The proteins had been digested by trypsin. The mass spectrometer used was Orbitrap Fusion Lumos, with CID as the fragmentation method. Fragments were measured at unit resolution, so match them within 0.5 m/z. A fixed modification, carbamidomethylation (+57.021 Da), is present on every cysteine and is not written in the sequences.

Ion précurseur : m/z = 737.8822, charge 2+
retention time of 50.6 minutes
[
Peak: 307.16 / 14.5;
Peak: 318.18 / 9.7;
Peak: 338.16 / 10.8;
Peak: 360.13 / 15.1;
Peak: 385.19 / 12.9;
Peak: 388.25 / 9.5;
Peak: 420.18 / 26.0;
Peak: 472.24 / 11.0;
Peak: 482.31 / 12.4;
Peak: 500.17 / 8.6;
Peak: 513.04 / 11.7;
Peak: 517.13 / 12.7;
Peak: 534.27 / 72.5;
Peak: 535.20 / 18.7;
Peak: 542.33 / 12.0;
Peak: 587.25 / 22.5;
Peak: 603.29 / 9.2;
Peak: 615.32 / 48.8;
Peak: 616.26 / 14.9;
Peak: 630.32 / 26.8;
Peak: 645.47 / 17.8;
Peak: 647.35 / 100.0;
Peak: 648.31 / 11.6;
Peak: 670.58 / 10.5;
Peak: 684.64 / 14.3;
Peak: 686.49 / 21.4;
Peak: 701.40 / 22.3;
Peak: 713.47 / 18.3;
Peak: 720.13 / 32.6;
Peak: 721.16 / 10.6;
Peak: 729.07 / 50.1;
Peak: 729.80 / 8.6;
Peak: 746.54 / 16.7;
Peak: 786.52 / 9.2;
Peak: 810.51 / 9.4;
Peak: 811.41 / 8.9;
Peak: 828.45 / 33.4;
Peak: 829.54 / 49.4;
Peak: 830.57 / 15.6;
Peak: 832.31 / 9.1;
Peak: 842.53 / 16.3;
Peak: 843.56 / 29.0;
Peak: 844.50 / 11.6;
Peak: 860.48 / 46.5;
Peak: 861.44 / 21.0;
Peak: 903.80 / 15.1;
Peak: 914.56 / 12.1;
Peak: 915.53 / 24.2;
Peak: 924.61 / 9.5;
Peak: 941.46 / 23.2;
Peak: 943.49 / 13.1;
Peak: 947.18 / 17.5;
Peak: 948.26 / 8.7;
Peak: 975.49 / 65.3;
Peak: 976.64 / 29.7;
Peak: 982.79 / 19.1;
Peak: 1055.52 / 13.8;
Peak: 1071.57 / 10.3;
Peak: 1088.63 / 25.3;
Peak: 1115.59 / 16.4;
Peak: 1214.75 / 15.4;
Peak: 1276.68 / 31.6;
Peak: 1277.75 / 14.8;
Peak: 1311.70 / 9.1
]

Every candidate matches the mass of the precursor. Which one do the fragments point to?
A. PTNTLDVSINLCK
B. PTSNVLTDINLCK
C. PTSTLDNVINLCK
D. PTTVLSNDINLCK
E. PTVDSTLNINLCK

The answer is C. Matches among the b and y ions: 9 for A, 10 for B, 15 for C, 10 for D and 10 for E.

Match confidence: almost certain, 99%
Peak annotations: 307.16 y(2); 420.18 y(3); 472.24 a(5); 482.31 b(5)-H2O; 500.17 b(5); 534.27 y(4); 535.20 y(4) isotope; 615.32 b(6); 616.26 b(6) isotope; 647.35 y(5); 648.31 y(5) isotope; 701.40 a(7); 729.07 p-H2O^2; 746.54 y(6); 828.45 b(8); 860.48 y(7); 861.44 y(7) isotope; 941.46 b(9); 975.49 y(8); 976.64 y(8) isotope; 1055.52 b(10); 1071.57 y(9)-NH3; 1088.63 y(9); 1276.68 y(11); 1277.75 y(11) isotope; 1311.70 b(12)-NH3